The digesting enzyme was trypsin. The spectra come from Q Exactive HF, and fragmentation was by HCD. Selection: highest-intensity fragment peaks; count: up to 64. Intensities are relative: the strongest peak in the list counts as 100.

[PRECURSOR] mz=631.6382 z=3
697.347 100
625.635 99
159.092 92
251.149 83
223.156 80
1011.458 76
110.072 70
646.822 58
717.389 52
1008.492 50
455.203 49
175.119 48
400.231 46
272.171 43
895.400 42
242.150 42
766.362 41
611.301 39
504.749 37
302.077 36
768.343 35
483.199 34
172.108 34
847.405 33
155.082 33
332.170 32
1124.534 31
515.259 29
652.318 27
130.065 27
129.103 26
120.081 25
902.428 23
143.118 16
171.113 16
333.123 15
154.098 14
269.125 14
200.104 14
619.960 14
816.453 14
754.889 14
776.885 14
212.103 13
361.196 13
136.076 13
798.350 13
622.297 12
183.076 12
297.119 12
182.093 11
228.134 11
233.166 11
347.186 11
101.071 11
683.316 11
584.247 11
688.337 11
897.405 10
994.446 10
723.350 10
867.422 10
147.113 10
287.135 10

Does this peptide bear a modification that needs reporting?
None.

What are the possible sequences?
- QAGGWTANVLENHDQPR - 0.99

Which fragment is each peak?
175.119  y1
272.171  y2
400.231  y3
515.259  y4
652.318  y5
766.362  y6
895.400  y7
1008.492  y8
504.749  y8++
611.301  y10++
646.822  y11++
697.347  y12++
847.405  y15++
200.104  b2
688.337  y12-H2O++
182.093  b2-H2O
183.076  b2-NH3
297.119  b4-NH3
483.199  b5-NH3
584.247  b6-NH3
768.343  b8-H2O
101.071  a1
172.108  a2
625.635  p-H2O+++
269.125  TAN-H2O internal
287.135  TAN internal
110.072  imm. H
159.092  imm. W

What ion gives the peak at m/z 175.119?
m/z 175.119 is due to y1, that is, the last residue (R), charge 1+.